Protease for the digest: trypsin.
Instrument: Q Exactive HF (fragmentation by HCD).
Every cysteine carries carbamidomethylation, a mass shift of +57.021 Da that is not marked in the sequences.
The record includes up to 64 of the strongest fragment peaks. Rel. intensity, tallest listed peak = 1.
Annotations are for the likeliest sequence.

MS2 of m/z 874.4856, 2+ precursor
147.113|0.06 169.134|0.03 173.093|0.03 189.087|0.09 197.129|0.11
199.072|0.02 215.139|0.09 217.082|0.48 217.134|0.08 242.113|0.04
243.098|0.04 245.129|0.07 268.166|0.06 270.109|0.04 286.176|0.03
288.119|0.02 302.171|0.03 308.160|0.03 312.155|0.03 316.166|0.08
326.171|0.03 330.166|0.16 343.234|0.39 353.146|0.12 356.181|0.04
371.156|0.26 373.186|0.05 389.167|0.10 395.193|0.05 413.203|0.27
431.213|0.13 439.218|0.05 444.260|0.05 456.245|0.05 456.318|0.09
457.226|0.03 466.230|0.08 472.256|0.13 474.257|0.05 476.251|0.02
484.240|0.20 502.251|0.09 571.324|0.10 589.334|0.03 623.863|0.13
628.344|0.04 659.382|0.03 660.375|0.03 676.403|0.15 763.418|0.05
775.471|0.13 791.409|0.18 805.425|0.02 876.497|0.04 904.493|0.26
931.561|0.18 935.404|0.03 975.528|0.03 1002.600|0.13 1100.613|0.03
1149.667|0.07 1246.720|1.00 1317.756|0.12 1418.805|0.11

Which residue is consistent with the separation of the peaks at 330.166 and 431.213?
Spacing 101.047 -> threonine (T), residue mass 101.048.

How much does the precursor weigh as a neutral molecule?
Subtract 1.00728 from the m/z and multiply the result by 2: 1746.957 Da.

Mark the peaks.
147.113,y1
343.234,y3
456.318,y4
676.403,y6
775.471,y7
931.561,y9
1002.600,y10
1149.667,y11
1246.720,y12
623.863,y12 2+
1317.756,y13
659.382,y13 2+
1418.805,y14
217.082,b2
330.166,b3
431.213,b4
502.251,b5
199.072,b2-H2O
312.155,b3-H2O
413.203,b4-H2O
484.240,b5-H2O
189.087,a2
302.171,a3
474.257,a5
169.134,int PV-CO
173.093,int TA
197.129,int PV
215.139,int IT
217.134,int PF-CO
245.129,int PF
268.166,int ITA-H2O
286.176,int ITA
316.166,int APF
373.186,int PFAG
472.256,int PFAGV
571.324,int PFAGVV

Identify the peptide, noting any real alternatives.
SEITAPFAGVVGYIPVK
Probability correct: 99%

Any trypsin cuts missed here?
None.